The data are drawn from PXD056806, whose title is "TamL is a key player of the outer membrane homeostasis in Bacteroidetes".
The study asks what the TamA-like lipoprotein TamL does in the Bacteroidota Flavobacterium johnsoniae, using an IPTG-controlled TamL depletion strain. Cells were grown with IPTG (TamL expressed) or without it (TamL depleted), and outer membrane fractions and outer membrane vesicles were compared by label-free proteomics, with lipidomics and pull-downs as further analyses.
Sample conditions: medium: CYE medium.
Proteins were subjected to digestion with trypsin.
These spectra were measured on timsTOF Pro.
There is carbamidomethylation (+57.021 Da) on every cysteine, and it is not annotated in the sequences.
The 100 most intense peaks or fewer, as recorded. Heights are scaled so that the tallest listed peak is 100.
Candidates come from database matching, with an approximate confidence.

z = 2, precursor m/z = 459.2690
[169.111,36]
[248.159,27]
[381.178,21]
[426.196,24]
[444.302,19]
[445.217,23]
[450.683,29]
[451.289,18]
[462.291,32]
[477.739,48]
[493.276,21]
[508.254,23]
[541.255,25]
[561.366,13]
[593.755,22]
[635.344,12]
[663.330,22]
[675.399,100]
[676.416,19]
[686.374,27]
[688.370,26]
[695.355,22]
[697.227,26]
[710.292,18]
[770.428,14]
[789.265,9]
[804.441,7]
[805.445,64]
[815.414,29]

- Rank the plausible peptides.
  LENVTLTK, probability 99%

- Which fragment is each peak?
  248.159 (y2); 462.291 (y4); 561.366 (y5); 675.399 (y6); 804.441 (y7)

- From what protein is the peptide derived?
  Uncharacterized protein (SAMN05444388_111106, A0A1M5TG64), residues 64 to 71.

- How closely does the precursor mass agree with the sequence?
  Referenced to the computed m/z of 459.2687, the error is +0.5 ppm.

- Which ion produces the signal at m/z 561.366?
  m/z: 561.366 | Ion: y5 | Description: the last 5 residues (VTLTK), charge 1+

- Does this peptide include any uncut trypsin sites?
  The peptide contains none.